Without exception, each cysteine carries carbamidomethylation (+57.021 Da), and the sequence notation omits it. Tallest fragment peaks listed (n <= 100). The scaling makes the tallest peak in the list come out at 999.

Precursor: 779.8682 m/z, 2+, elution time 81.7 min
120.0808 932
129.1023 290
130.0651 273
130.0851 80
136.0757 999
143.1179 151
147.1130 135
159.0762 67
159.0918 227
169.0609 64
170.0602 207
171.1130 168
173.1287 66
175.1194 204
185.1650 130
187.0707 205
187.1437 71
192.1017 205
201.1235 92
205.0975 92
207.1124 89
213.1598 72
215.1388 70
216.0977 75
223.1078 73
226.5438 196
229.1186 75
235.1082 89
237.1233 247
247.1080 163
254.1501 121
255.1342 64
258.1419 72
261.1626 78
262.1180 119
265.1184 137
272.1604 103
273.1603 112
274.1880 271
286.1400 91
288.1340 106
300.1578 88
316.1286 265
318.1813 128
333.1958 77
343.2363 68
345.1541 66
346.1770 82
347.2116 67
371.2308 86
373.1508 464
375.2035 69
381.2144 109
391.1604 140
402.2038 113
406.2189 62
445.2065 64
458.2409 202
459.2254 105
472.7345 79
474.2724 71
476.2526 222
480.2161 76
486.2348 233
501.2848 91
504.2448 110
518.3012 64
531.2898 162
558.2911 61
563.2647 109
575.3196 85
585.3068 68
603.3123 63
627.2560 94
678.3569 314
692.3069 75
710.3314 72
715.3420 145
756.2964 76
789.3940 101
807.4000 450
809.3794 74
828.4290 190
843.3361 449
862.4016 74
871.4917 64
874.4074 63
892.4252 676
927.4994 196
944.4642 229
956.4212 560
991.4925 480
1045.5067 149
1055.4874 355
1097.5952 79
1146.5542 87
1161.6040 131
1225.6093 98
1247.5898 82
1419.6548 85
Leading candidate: EGFGLVISEM[Oxidation]M[Oxidation]WK
Est. probability: 99%
Modifications: oxidation on M10 and oxidation on M11
Calculated mass: 1557.7207 Da
Error: +0.7 ppm
Share of listed intensity explained: 43%
Backbone bonds with an ion: 10 of 12
From protein: Glycosyltransferase (Ferpe_0502, H9UAU7)
Protein positions: 316-328
Taxon: Fervidobacterium pennivorans
Neutral mass: 1557.722 Da
Matched peaks: [(120.0808, "imm(F)"), (129.1023, "y1-H2O"), (130.0851, "y1-NH3"), (147.1130, "y1"), (159.0762, "a2"), (159.0918, "imm(W)"), (169.0609, "b2-H2O"), (187.0707, "b2"), (262.1180, "int GFG"), (316.1286, "b3-H2O"), (318.1813, "int FGL"), (333.1958, "y2"), (373.1508, "b4-H2O"), (375.2035, "int GFGL"), (391.1604, "b4"), (476.2526, "a5"), (486.2348, "b5-H2O"), (504.2448, "b5"), (563.2647, "y4-CH4SO"), (575.3196, "a6"), (585.3068, "b6-H2O"), (603.3123, "b6"), (627.2560, "y4"), (692.3069, "y5-CH4SO"), (715.3420, "y12^2"), (756.2964, "y5"), (843.3361, "y6"), (892.4252, "y7-CH4SO"), (956.4212, "y7"), (991.4925, "y8-CH4SO"), (1055.4874, "y8")]

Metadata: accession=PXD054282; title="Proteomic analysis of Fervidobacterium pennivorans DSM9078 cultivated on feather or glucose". Material from Fervidobacterium pennivorans DSM 9078 was analysed. Conditions of this sample: strain: DSM 9078; genome: CP003260. The digesting enzyme was trypsin. These spectra were measured on Orbitrap Exploris 480.